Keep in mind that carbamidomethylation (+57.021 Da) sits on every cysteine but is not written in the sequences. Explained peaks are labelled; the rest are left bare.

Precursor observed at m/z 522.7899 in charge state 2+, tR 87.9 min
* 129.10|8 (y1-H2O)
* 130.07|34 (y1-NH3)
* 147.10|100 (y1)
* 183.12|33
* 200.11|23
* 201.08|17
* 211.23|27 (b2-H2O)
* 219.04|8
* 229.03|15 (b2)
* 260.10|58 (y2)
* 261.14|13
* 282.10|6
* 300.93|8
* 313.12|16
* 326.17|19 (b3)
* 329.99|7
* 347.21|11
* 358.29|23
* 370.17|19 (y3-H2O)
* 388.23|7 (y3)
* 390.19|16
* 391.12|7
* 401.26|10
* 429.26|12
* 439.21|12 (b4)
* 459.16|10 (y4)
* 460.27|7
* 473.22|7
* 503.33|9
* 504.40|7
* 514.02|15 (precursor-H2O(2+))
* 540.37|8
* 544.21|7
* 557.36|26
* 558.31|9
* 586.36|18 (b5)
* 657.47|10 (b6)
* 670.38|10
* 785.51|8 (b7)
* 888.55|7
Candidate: LDPLFAQIQ (confidence 99%)
Modifications: none | Theoretical neutral mass: 1043.5651 Da | Precursor mass error: +0.1 ppm | Backbone bonds with an ion: 7 of 8 | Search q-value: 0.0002 | Precursor neutral mass: 1043.565 Da | Order taken from the database: L1-D2

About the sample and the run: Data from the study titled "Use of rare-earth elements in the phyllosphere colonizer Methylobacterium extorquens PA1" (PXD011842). Origin (species): Methylorubrum extorquens PA1. Sample details: strain: PA1; material: bacterial cells; setting: in planta (Arabidopsis thaliana phyllosphere). The protein sample was treated with trypsin for digestion. The fragmentation method was HCD, and the measurements were made on Orbitrap Fusion. Low-resolution MS/MS; allow 0.5 m/z on fragment masses.